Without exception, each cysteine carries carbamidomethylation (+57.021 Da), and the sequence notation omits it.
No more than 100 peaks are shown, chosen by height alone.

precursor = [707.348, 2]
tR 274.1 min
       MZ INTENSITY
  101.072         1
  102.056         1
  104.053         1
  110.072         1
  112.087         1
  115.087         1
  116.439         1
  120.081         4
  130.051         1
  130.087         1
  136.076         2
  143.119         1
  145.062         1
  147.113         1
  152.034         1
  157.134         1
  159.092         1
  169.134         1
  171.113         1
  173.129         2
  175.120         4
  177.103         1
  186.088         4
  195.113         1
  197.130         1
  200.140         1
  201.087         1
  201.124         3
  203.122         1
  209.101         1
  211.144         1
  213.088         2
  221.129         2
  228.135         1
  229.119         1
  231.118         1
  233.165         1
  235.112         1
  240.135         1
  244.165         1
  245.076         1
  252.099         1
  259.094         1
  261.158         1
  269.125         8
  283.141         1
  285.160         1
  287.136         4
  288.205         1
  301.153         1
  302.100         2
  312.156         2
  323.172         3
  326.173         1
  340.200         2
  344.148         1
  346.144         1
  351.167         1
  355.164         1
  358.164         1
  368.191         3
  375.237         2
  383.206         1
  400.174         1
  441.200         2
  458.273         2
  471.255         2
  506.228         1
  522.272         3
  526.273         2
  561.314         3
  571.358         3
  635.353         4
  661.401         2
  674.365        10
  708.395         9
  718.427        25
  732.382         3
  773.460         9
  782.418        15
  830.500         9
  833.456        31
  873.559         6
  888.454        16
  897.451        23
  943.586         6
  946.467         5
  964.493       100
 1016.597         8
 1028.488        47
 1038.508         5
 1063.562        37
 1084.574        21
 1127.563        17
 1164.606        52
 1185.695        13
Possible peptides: {"GQTVMDFLM[Oxidation]SLR": 0.99}
Modifications: oxidation on M9
Monoisotopic mass: 1412.6792 Da
Share of listed intensity explained: 66%
Backbone bonds with an ion: 9 of 11
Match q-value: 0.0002
Protein: Glucosephosphate-mutase GPM2 (BN1205_009980, B9PVD0)
Location: 455-466
Taxon: Toxoplasma gondii
Fragment matches: immonium Q 101.072 | immonium M 104.053 | immonium R-NH3 112.087 | immonium F 120.081 | y1 175.120 | b2 186.088 | b3-H2O 269.125 | b3 287.136 | y2 288.205 | int VMD 346.144 | b4-H2O 368.191 | y3 375.237 | y6-NH3++ 383.206 | y4-CH4SO 458.273 | y4 522.272 | y5-CH4SO 571.358 | y5 635.353 | y6-CH4SO 718.427 | y7-CH4SO 833.456 | y7 897.451 | y8-CH4SO 964.493 | y8 1028.488 | y9-CH4SO 1063.562 | y9 1127.563 | y10-CH4SO 1164.606

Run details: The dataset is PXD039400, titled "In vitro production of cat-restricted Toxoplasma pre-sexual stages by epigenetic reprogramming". The study covers Homo sapiens and Toxoplasma gondii RH. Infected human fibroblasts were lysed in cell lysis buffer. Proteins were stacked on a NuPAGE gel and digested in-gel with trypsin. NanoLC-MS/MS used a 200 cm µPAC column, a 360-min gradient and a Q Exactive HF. Sample details: strain: RH AP2XII-1 mAID / AP2XI-2 mAID; material: infected human foreskin fibroblast cells; genotype: AP2XII-1 and AP2XI-2 conditional double knockdown (auxin-inducible degron); treatment: indole-3-acetic acid (AP2 depletion); time: 48 h; medium: DMEM with 10% fetal bovine serum. Digestion of the proteins employed trypsin. Recorded on Q Exactive HF.